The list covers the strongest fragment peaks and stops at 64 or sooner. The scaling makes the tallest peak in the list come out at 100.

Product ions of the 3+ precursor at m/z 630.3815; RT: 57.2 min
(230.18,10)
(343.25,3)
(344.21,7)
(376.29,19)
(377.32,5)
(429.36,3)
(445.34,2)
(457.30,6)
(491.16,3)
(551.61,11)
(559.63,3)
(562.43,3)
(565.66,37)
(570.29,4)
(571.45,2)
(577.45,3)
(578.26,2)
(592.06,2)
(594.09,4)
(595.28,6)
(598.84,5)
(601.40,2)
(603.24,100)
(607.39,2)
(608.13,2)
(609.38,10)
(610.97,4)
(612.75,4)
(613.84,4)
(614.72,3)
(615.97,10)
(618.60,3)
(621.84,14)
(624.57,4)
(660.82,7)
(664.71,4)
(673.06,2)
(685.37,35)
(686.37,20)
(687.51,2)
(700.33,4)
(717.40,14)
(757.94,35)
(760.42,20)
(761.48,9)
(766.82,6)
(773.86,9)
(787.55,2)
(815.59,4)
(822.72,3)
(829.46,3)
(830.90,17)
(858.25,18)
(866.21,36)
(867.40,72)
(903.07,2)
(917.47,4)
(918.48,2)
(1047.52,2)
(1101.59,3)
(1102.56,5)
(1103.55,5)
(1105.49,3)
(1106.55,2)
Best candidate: [TMT6plex]-NILDSK[TMT6plex]PTAN[Deamidated]K[TMT6plex]
Assignment confidence: confident
Other possibilities: none
Matched intensity: 44%
Cleavages seen: 7 of 10
Source protein: Coronin-1C (CORO1C, Q9ULV4)
Position in protein: 408-418
Taxon: Homo sapiens
Observed mass: 1888.123 Da
What each peak is: b1 at 344.21; y1 at 376.29; y1 isotope at 377.32; a2 at 429.36; b2 at 457.30; y3 at 562.43; b6++ at 565.66; b3 at 570.29; y7++ at 603.24; b4 at 685.37; b4 isotope at 686.37; y9++ at 717.40; y5 at 760.42; y5 isotope at 761.48; y10++ at 773.86

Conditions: Sample source (organism): Homo sapiens. Sample details: material: bronchoalveolar lavage fluid supernatant; mixed groups: active TB pretreatment and end of treatment in one TMT set; extract: albumin and IgG depleted, C18 StageTip fractionated peptides; fraction: fraction 6. Proteins were proteolysed with trypsin. The fragmentation method was CID, and the measurements were made on Orbitrap Fusion Lumos. The fragment scans are low resolution (about ±0.5 m/z).